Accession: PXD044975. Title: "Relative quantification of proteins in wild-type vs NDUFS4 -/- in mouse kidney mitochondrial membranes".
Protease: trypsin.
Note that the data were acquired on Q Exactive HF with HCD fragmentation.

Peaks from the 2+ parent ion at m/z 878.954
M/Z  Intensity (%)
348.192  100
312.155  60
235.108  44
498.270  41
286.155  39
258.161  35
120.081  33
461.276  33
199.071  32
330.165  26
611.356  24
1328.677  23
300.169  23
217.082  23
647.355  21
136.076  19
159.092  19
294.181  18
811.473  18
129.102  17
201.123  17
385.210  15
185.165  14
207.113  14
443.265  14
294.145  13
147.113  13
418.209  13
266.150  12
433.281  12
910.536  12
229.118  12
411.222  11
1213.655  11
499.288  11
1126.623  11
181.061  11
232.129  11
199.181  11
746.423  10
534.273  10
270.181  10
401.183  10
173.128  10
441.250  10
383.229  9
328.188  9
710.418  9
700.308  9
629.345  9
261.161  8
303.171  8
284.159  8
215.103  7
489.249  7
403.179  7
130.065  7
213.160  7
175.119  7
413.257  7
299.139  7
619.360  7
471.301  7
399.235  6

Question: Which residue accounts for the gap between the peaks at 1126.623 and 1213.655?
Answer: The residue mass of serine (S) is 87.032, which matches the gap of 87.032.

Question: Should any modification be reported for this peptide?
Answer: None.

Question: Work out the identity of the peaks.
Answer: {"y1": 147.113, "y2": 294.181, "y3": 441.250, "y4": 498.270, "y5": 611.356, "y6": 710.418, "y7": 811.473, "y8": 910.536, "y10": 1126.623, "y11": 1213.655, "y12": 1328.677, "b2": 217.082, "b3": 330.165, "y1-H2O": 129.102, "b2-H2O": 199.071, "b3-H2O": 312.155, "b4-H2O": 411.222, "b7-H2O": 700.308, "int. VIG": 270.181, "int. LVD": 328.188, "F immonium": 120.081}

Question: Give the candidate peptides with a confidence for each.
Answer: ESLVDSSEVTVIGFFK (prob. 99%)

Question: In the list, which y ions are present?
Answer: y1, y2, y3, y4, y5, y6, y7, y8, y10, y11 and y12.

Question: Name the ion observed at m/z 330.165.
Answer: Peak m/z 330.165 -> b3: the first 3 residues (ESL), charge 1+.

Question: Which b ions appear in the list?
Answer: b2 and b3.